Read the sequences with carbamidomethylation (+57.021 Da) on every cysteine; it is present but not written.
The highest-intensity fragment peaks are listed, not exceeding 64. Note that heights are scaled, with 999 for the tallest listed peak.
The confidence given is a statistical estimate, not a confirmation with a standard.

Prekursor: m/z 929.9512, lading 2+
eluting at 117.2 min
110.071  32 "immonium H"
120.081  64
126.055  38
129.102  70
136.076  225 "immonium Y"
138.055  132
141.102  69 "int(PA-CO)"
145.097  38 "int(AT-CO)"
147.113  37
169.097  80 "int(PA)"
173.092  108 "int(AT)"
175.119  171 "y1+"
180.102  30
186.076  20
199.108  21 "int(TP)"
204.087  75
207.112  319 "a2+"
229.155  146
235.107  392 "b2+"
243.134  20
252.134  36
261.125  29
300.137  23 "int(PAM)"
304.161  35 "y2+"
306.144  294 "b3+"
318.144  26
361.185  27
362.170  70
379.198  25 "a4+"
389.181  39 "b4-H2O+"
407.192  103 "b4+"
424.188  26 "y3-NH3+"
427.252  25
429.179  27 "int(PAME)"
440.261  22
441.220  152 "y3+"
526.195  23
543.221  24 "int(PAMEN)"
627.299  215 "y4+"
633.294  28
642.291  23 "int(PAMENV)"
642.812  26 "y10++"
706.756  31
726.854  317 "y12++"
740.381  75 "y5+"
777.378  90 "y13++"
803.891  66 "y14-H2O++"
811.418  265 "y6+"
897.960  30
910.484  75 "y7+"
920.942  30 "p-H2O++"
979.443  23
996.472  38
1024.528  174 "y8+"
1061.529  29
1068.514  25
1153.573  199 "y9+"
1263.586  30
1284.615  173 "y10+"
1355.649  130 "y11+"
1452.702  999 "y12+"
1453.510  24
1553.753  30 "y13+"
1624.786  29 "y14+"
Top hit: AYATPAMENVALWHER
Estimated confidence: confident
Modifications: none; Molecular formula: C83H123N23O24S; Precursor error: +2.5 ppm; Matched intensity: 82%; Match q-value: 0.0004; Precursor neutral mass: 1857.888 Da; Order not shown by the fragments: A1-Y2

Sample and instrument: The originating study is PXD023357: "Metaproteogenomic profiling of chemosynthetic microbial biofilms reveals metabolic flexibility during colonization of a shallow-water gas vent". Conditions of this sample: organism: microbial mat metagenome (Epsilon- and Gammaproteobacteria); material: filamentous microbial biofilm; setting: shallow-water marine gas vent, about 3 m depth; extract: total protein, Laemmli buffer and urea, in-gel trypsin digest; method: label-free nanoLC-MS/MS, C18, Q Exactive HF, data-dependent acquisition. The digesting enzyme was trypsin.